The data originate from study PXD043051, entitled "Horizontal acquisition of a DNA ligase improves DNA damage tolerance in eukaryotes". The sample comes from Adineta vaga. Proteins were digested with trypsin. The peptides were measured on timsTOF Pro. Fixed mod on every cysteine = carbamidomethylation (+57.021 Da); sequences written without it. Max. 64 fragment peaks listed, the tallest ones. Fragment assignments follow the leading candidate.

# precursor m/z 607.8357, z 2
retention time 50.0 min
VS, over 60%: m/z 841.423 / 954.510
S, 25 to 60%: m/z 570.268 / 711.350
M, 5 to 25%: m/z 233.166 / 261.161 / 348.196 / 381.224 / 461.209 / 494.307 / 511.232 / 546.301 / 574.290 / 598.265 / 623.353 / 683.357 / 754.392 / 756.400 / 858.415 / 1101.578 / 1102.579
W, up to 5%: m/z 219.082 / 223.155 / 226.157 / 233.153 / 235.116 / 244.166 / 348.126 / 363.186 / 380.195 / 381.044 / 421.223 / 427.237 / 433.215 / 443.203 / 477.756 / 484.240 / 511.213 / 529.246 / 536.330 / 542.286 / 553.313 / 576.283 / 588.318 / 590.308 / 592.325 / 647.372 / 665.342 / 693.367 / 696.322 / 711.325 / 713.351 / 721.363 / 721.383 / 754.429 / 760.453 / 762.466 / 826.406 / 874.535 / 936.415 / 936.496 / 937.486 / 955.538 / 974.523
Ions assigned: [(244.166, "y_2+ +PK"), (381.224, "y_3+ +H"), (494.307, "y_4+ +I"), (623.353, "y_5+ +E"), (754.392, "y_6+ +M"), (841.423, "y_7+ +S"), (421.223, "y_7++"), (954.510, "y_8+ +L"), (477.756, "y_8++"), (1101.578, "y_9+ +F"), (261.161, "b_2+ +LF"), (592.325, "b_5+ +LSM"), (721.363, "b_6+ +E"), (226.157, "y_2-H2O+"), (936.496, "y_8-H2O+"), (937.486, "y_8-NH3+"), (542.286, "y_9-H2O++"), (233.166, "a_2+"), (693.367, "a_6+"), (219.082, "internal-SM"), (380.195, "internal-EIH"), (461.209, "internal-LSME"), (511.232, "internal-MEIH"), (1102.579, "y_9+ M+1")]
Proposed peptides:
  LFLSMEIHPK | 99%
Modifications: none
Precursor error: +3.2 ppm
Share of listed intensity explained: 63%
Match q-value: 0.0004
Precursor neutral mass: 1213.657 Da